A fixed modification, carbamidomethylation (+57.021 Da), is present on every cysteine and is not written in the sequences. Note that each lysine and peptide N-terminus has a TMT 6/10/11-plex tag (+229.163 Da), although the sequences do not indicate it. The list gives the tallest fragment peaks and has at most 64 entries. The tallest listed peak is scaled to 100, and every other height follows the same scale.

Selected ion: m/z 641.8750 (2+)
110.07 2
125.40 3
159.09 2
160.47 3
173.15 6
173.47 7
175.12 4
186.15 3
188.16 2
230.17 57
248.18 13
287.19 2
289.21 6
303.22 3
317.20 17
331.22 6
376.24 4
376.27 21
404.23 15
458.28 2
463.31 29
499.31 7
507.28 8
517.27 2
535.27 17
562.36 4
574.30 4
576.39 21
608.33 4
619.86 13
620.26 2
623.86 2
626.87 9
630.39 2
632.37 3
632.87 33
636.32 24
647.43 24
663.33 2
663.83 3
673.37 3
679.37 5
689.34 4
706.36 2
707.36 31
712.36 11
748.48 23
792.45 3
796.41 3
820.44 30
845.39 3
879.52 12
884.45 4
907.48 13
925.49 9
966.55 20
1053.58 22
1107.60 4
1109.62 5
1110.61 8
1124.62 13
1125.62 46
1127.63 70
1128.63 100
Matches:
#1 SSMTALSK (0.99)
Calculated monoisotopic mass: 1281.7368 Da | Precursor mass error: -1.1 ppm | Backbone bonds with an ion: 7 of 7 | Organism: Chaetomium thermophilum | Order taken from the database: none
Peak assignments:
230.17	intact tag
289.21	a1
317.20	b1
376.24	a2
376.27	y1
404.23	b2
463.31	y2
507.28	a3
517.27	b3-18
535.27	b3
576.39	y3
608.33	a4
632.87	precursor-18(2+)
636.32	b4
647.43	y4
679.37	a5
689.34	b5-18
707.36	b5
748.48	y5
792.45	a6
820.44	b6
879.52	y6
907.48	b7
966.55	y7

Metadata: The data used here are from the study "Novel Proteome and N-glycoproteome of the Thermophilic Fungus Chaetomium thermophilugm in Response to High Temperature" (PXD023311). Species of origin: Thermochaetoides thermophila. The sample: strain: CGMCC 3.17990; material: mycelium; medium: CCM medium; time: 3 days growth; temperature: 30, 50 and 55 °C mixed in one TMT set; fraction: 1. Peptides were produced with trypsin as the protease. Note that the data were acquired on Q Exactive Plus with HCD fragmentation.